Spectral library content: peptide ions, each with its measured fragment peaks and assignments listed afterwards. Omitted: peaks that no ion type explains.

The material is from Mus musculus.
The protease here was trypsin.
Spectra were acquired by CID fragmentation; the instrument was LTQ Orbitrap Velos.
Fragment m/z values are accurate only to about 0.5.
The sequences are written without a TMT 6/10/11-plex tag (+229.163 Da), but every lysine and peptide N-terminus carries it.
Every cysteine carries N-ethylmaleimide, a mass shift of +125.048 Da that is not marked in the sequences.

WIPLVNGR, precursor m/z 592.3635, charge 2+
329.1 0.045 = y3-NH3
388.3 0.098 = a1
416.2 0.417 = b1
445.2 0.041 = y4
501.3 0.098 = a2
529.3 0.711 = b2
530.3 0.074 = b2+i
583.6 0.206 = prec-H2O^2
638.4 0.040 = y6-NH3
655.4 1.000 = y6
656.3 0.097 = y6+i
739.5 0.221 = b4
751.4 0.067 = y7-NH3
768.4 0.438 = y7
769.3 0.045 = y7+i
810.5 0.062 = a5
838.5 0.219 = b5
952.5 0.101 = b6
1009.6 0.079 = b7
Confidence: 99%